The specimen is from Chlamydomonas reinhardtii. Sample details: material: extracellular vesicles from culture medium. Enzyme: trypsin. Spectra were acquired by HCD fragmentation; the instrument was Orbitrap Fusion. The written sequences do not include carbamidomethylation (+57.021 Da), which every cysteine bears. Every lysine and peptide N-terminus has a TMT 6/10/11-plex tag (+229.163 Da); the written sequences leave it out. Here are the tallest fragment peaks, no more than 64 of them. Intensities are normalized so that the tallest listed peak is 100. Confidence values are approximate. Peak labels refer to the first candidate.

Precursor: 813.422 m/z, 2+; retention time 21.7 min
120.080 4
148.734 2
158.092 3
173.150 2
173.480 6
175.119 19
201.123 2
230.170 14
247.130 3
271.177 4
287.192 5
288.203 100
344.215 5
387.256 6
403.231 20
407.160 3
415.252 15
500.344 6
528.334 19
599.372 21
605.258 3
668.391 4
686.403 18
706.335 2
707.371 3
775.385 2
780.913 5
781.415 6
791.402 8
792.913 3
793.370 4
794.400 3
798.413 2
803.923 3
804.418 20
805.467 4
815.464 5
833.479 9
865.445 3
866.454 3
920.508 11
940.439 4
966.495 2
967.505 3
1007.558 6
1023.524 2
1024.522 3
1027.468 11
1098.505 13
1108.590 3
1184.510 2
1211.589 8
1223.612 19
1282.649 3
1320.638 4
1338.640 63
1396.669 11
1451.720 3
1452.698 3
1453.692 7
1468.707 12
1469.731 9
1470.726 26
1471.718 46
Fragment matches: 120.080 is immonium F | 158.092 is y1-NH3 | 175.119 is y1 | 230.170 is tag ion | 271.177 is y2-NH3 | 287.192 is b1 | 288.203 is y2 | 344.215 is b2 | 387.256 is a3 | 403.231 is y3 | 415.252 is b3 | 500.344 is a4 | 528.334 is b4 | 599.372 is b5 | 668.391 is b6-H2O | 686.403 is b6 | 706.335 is y6 | 793.370 is y7 | 804.418 is parent-H2O^2+ | 815.464 is b7-H2O | 833.479 is b7 | 920.508 is b8 | 940.439 is y8 | 1027.468 is y9 | 1098.505 is y10 | 1108.590 is b10 | 1211.589 is y11 | 1223.612 is b11 | 1320.638 is b12-H2O | 1338.640 is b12 | 1451.720 is b13
Peptide candidates:
* GGALASFSSTDDLR (confidence 99%)
Elemental formula: C66[13C]4H113N18[15N]O25
Intensity explained: 69%
Bond coverage: 12 of 13
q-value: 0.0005
From protein: Chitinase (CHLRE_10g458350v5, A0A2K3DBP7)
Measured neutral mass: 1624.829 Da